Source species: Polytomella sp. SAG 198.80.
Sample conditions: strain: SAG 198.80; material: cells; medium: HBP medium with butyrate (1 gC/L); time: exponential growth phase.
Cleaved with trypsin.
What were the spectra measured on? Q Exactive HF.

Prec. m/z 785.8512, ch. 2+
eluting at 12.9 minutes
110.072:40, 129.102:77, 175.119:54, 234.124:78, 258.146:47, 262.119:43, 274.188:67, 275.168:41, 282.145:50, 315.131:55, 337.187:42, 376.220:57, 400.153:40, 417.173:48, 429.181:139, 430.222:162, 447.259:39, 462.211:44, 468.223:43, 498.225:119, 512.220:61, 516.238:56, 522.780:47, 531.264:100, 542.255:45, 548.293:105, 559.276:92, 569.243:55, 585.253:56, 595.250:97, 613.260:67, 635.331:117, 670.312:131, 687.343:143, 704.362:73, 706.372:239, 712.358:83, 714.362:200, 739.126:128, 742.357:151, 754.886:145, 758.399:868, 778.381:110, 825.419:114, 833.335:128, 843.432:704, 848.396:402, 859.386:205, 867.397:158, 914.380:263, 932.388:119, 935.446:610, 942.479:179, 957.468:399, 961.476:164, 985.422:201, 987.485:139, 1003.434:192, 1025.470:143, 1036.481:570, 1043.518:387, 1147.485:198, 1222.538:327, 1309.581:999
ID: NFSGETSGSMNAGGVR (prob. 0.99)
Mods: none; Chemical formula: C62H99N21O25S; Error: +2.3 ppm; Matched intensity: 30%; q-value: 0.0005; Protein match: tRNA pseudouridine synthase (PPAR00522_LOCUS3856, A0A7S0URX1); Residues: 105-120; Measured neutral mass: 1569.688 Da
Assigned peaks:
ion	m/z
y1	175.12
y2	274.19
y7	704.36
y9	848.40
y10	935.45
y10²⁺	468.22
y11	1036.48
y13	1222.54
y14	1309.58
b2	262.12
a2	234.12